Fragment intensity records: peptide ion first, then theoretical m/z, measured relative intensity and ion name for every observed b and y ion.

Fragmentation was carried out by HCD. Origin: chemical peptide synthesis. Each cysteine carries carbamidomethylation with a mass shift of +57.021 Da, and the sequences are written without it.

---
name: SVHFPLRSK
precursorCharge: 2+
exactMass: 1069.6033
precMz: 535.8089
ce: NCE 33
mz_values: [884.510, 747.451, 600.383, 492.293, 471.235, 442.759, 324.167, 234.145, 187.108, 147.113]
intensity_values: [148, 676, 1000, 26, 86, 362, 479, 49, 33, 172]
ann: ["y7", "y6", "y5", "y8++", "b4", "y7++", "b3", "y2", "b2", "y1"]

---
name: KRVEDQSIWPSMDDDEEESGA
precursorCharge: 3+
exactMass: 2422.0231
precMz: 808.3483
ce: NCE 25
mz_values: [1281.442, 1167.495, 1142.595, 1138.984, 1095.468, 1030.947, 966.426, 956.516, 901.904, 844.391, 843.432, 628.341, 620.328, 571.801, 478.762, 422.220, 234.108, 147.076]
intensity_values: [358, 74, 178, 205, 401, 268, 339, 325, 157, 68, 104, 119, 157, 1000, 579, 141, 405, 346]
ann: ["y12", "b20++", "b9", "b19++", "b18++", "b17++", "b16++", "b8", "b15++", "b14++", "b7", "b5", "b10++", "b9++", "b8++", "b7++", "y3", "y2"]

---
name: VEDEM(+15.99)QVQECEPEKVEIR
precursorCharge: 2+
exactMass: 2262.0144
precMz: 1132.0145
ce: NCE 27
mz_values: [1975.826, 1846.783, 1643.806, 1515.747, 1416.679, 1393.525, 1288.620, 1159.578, 1104.451, 1082.480, 1017.959, 999.547, 975.409, 960.445, 895.924, 870.504, 847.350, 822.406, 748.282, 644.409, 620.223, 516.314, 473.188, 417.246, 344.145, 288.203, 175.119]
intensity_values: [80, 81, 92, 304, 869, 175, 565, 581, 213, 109, 472, 321, 186, 587, 335, 1000, 434, 174, 327, 197, 140, 338, 51, 600, 66, 613, 404]
ann: ["b16", "b15", "y13", "y12", "y11", "b11", "y10", "y9", "b9", "y17++", "y16++", "y8", "b8", "y15++", "y14++", "y7", "b7", "y13++", "b6", "y5", "b5", "y4", "b4", "y3", "b3", "y2", "y1"]

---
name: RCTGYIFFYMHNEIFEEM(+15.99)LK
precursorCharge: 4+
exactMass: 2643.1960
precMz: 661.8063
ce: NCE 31
mz_values: [1339.596, 1305.614, 1168.555, 1054.513, 1045.492, 1003.973, 947.431, 925.470, 916.916, 898.424, 873.897, 860.374, 812.386, 800.363, 795.853, 751.356, 718.831, 665.317, 653.311, 638.271, 536.275, 475.208, 449.716, 406.697, 376.181, 319.639, 260.197, 147.113]
intensity_values: [17, 51, 70, 47, 34, 21, 292, 72, 106, 186, 336, 325, 344, 240, 45, 718, 120, 180, 224, 1000, 109, 279, 41, 60, 29, 28, 55, 77]
ann: ["b10", "y10", "y9", "y8", "b8", "y15++", "y14++", "y7", "b14++", "b7", "y13++", "b13++", "y6", "y12++", "b12++", "b6", "y11++", "y5", "y10++", "b5", "y4", "b4", "b7++", "y6++", "b6++", "b5++", "y2", "y1"]

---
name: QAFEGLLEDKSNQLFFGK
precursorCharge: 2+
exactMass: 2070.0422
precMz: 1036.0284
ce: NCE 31
mz_values: [1724.885, 1595.843, 1425.737, 1312.653, 1183.611, 1131.568, 1068.584, 940.489, 936.481, 888.446, 798.425, 730.854, 646.320, 611.355, 498.271, 476.214, 351.203, 347.171, 204.134, 200.103, 147.113]
intensity_values: [141, 272, 469, 528, 392, 121, 255, 315, 278, 146, 147, 97, 146, 235, 685, 122, 1000, 473, 827, 438, 343]
ann: ["y15", "y14", "y12", "y11", "y10", "b10", "y9", "y8", "y16++", "b8", "y14++", "b13++", "b6", "y5", "y4", "b4", "y3", "b3", "y2", "b2", "y1"]

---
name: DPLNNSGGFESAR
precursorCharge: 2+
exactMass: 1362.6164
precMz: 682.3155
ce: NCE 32
mz_values: [1151.544, 1038.460, 1031.443, 924.417, 902.400, 810.374, 723.342, 698.310, 666.321, 641.289, 624.802, 609.299, 576.276, 554.257, 519.734, 462.712, 462.231, 440.214, 333.188, 326.171, 246.156, 213.087, 175.119]
intensity_values: [237, 1000, 9, 713, 11, 607, 656, 9, 193, 46, 128, 105, 7, 73, 6, 7, 124, 186, 227, 322, 64, 576, 141]
ann: ["y11", "y10", "b10", "y9", "b9", "y8", "y7", "b7", "y6", "b6", "y12++", "y5", "y11++", "b5", "y10++", "y9++", "y4", "b4", "y3", "b3", "y2", "b2", "y1"]

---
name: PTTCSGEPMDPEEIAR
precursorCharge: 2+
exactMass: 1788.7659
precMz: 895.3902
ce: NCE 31
mz_values: [1591.673, 1490.625, 1330.594, 1243.562, 1186.541, 1076.402, 1057.498, 960.445, 829.405, 733.282, 714.378, 604.240, 547.218, 529.253, 488.283, 460.186, 359.240, 300.155, 246.156, 199.108, 175.119]
intensity_values: [51, 80, 190, 158, 66, 65, 872, 27, 74, 204, 1000, 30, 34, 19, 68, 71, 55, 57, 50, 96, 60]
ann: ["y14", "y13", "y12", "y11", "y10", "b10", "y9", "y8", "y7", "b7", "y6", "b6", "b5", "y9++", "y4", "b4", "y3", "b3", "y2", "b2", "y1"]

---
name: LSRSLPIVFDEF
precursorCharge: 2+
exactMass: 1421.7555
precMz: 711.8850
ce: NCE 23
mz_values: [1309.679, 1257.684, 1222.647, 1128.641, 1066.546, 1013.614, 866.546, 767.477, 656.293, 654.393, 629.346, 564.824, 557.341, 557.224, 507.311, 444.257, 433.777, 410.156, 384.242, 357.224, 327.700, 295.129, 201.123, 166.086]
intensity_values: [4, 112, 6, 299, 5, 441, 1000, 566, 201, 26, 543, 530, 387, 385, 116, 15, 193, 194, 16, 16, 7, 161, 9, 106]
ann: ["y11", "b11", "y10", "b10", "y9", "b9", "b8", "b7", "y5", "b6", "b11++", "b10++", "b5", "y4", "b9++", "b4", "b8++", "y3", "b7++", "b3", "b6++", "y2", "b2", "y1"]

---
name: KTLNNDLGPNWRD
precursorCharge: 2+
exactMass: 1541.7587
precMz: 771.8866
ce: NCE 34
mz_values: [1414.671, 1313.623, 1200.539, 1086.496, 1067.548, 972.453, 857.426, 856.452, 799.431, 744.342, 705.368, 687.321, 686.347, 627.317, 590.268, 571.320, 476.225, 457.277, 429.217, 343.234, 290.146, 230.150]
intensity_values: [203, 326, 395, 306, 38, 302, 969, 35, 45, 1000, 53, 398, 130, 14, 40, 38, 145, 43, 8, 93, 121, 133]
ann: ["y12", "y11", "y10", "y9", "b10", "y8", "y7", "b8", "b7", "y6", "b12++", "y5", "b6", "b11++", "y4", "b5", "y3", "b4", "y7++", "b3", "y2", "b2"]

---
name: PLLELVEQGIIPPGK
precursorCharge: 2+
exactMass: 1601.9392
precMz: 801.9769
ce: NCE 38
mz_values: [1092.630, 979.546, 938.531, 922.524, 794.466, 681.429, 665.423, 640.366, 566.355, 511.324, 453.271, 398.240, 341.218, 324.228, 301.187, 211.144, 204.134, 147.113]
intensity_values: [17, 38, 19, 17, 28, 12, 41, 22, 109, 43, 185, 1000, 16, 121, 302, 306, 51, 56]
ann: ["b10", "b9", "y9", "b8", "b7", "y7", "b6", "y12++", "b5", "y5", "b4", "y4", "y7++", "b3", "y3", "b2", "y2", "y1"]

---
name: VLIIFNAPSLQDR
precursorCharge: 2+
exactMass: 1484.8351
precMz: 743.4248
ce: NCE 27
mz_values: [1386.774, 1273.690, 1160.606, 1068.645, 1047.522, 900.453, 786.410, 771.476, 715.373, 700.439, 637.349, 618.321, 586.396, 580.807, 531.289, 524.265, 439.328, 418.204, 393.709, 358.190, 326.244, 290.146, 213.160, 175.119]
intensity_values: [6, 128, 455, 4, 917, 630, 379, 114, 1000, 34, 45, 36, 56, 37, 17, 42, 176, 46, 6, 14, 699, 36, 652, 52]
ann: ["y12", "y11", "y10", "b10", "y9", "y8", "y7", "b7", "y6", "b6", "y11++", "y5", "b5", "y10++", "y4", "y9++", "b4", "y3", "y7++", "y6++", "b3", "y2", "b2", "y1"]

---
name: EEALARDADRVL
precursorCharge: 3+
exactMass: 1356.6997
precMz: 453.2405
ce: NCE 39
mz_values: [688.362, 670.352, 614.836, 573.336, 550.315, 514.796, 502.298, 458.254, 422.735, 387.271, 259.092, 231.170, 132.102]
intensity_values: [214, 30, 132, 226, 521, 423, 77, 1000, 80, 270, 39, 28, 212]
ann: ["y6", "b6", "y11++", "y5", "y10++", "y9++", "y4", "y8++", "y7++", "y3", "b2", "y2", "y1"]

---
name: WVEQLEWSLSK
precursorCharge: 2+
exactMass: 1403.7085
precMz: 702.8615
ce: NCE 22
mz_values: [1258.610, 1218.636, 1171.578, 1119.568, 1058.494, 990.525, 971.462, 862.467, 785.383, 749.383, 656.340, 620.340, 609.822, 560.288, 543.256, 495.766, 434.261, 415.198, 347.229, 286.155, 234.145, 147.113]
intensity_values: [21, 112, 21, 1000, 15, 207, 41, 186, 65, 252, 102, 172, 17, 66, 78, 7, 153, 125, 52, 519, 115, 38]
ann: ["b10", "y10", "b9", "y9", "b8", "y8", "b7", "y7", "b6", "y6", "b5", "y5", "y10++", "y9++", "b4", "y8++", "y4", "b3", "y3", "b2", "y2", "y1"]